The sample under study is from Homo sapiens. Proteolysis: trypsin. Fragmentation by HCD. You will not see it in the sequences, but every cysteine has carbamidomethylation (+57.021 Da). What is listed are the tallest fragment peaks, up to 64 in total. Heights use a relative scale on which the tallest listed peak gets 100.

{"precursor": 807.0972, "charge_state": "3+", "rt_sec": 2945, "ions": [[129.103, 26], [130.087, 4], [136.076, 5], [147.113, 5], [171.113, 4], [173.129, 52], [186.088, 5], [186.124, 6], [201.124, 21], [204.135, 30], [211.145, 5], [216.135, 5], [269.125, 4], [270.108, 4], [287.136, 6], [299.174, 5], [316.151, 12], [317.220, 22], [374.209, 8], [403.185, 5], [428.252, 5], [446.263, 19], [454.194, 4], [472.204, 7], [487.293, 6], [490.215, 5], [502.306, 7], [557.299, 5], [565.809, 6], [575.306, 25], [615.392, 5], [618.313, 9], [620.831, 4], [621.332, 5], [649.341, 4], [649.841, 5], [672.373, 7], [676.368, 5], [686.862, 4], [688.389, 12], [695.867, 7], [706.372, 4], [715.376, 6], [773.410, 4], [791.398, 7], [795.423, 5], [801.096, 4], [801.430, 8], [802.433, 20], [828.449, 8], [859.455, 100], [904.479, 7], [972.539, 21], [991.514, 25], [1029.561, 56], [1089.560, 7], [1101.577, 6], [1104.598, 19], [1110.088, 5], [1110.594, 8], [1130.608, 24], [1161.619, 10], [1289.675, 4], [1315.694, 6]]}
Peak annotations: 147.113 -> y1, 204.135 -> y2, 317.220 -> y3, 446.263 -> y4, 575.306 -> y5, 688.389 -> y6, 802.433 -> y7, 859.455 -> y8, 972.539 -> y9, 1029.561 -> y10, 1130.608 -> y11, 565.809 -> y11 2+, 1315.694 -> y13, 1110.088 -> y21 2+, 201.124 -> b2, 316.151 -> b3, 403.185 -> b4, 490.215 -> b5, 618.313 -> b6, 828.449 -> b8, 991.514 -> b9, 1104.598 -> b10, 1161.619 -> b11, 1289.675 -> b12, 695.867 -> b13 2+, 129.103 -> y1-H2O, 130.087 -> y1-NH3, 186.124 -> y2-H2O, 428.252 -> y4-H2O, 557.299 -> y5-H2O, 620.831 -> y12-H2O 2+, 649.341 -> y13-H2O 2+, 649.841 -> y13-NH3 2+, 706.372 -> y14-NH3 2+, 1101.577 -> y21-NH3 2+, 472.204 -> b5-H2O, 686.862 -> b13-H2O 2+, 173.129 -> a2, 801.096 -> p-H2O 3+, 801.430 -> p-NH3 3+, 171.113 -> internal LG, 186.088 -> internal GQ, 211.145 -> internal PL, 216.135 -> internal SK, 269.125 -> internal GQT-H2O, 287.136 -> internal GQT, 299.174 -> internal LGQ, 374.209 -> internal PLY, 487.293 -> internal PLYL, 502.306 -> internal KPLY, 672.373 -> internal PLYLGQ, 136.076 -> Y immonium, 621.332 -> y12-H2O 2+ isotope, 1110.594 -> y21 2+ isotope
Best match: SLN[Deamidated]SSKPLYLGQTGLGNIEELGK
Match confidence: 99%
Other possibilities: none in contention
Modifications: deamidation on N3
Calculated mass: 2418.2642 Da
Protein match: Chondroitin sulfate synthase 3 (CHSY3, Q70JA7)
Protein positions: 277-299
Observed mass: 2418.270 Da